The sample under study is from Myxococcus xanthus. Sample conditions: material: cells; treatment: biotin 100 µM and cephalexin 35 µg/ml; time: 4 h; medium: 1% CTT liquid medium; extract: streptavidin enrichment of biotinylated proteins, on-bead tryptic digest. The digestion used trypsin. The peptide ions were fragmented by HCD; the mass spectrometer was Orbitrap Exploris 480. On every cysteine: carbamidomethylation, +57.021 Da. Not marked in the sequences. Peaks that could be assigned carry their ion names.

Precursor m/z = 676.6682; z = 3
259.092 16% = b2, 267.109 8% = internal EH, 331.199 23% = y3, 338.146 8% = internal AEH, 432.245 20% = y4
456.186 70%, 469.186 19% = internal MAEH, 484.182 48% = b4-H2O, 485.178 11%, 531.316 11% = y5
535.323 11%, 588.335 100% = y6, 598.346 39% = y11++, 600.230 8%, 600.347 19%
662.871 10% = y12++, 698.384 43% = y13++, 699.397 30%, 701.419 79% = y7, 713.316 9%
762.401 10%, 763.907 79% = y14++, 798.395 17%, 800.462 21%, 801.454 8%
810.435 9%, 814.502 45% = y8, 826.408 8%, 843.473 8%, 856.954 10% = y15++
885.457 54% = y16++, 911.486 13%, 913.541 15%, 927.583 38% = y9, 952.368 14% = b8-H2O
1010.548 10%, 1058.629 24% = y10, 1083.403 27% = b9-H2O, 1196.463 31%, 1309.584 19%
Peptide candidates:
  EEGWMAEHMLILGVTSPK, near certain
Monoisotopic mass: 2026.9856 Da
Precursor error: -1.4 ppm
Explained intensity: 69%
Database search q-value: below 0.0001
Protein match: Phosphoenolpyruvate carboxykinase [GTP] (pckG, A0AAE6KWQ7)
Measured neutral mass: 2026.983 Da